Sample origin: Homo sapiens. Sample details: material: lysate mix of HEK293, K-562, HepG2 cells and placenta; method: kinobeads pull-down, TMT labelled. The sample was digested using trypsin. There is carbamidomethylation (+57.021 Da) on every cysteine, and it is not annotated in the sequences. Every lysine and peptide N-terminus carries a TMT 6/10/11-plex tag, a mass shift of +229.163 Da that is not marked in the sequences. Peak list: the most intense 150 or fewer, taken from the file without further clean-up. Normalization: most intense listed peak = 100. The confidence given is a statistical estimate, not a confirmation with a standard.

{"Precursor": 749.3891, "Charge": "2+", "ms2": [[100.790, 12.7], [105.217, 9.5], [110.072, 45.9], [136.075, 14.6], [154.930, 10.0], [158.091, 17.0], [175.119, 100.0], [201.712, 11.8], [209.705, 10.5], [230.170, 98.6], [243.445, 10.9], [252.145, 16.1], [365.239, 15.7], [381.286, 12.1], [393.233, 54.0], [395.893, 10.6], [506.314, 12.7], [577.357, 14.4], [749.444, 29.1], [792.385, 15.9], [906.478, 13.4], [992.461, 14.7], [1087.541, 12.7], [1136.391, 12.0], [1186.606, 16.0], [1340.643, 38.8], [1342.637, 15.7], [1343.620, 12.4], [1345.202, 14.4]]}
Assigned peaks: 175.119 = y1 +R; 792.385 = y6; 992.461 = y8 +AE; 393.233 = b1 +Y; 506.314 = b2 +L; 577.357 = b3 +A; 1087.541 = b7; 1186.606 = b8 +V; 158.091 = y1-NH3; 365.239 = a1; 110.072 = immonium H; 136.075 = immonium Y; 230.170 = tag ion
Top hit: YLAEMSYVHR
Confidence: secure
Elemental formula: C65[13C]4H105N16[15N]O18S
Theoretical neutral mass: 1496.7649 Da
Error: -0.8 ppm
Bonds covered: 7 of 9
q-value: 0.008
Observed mass: 1496.764 Da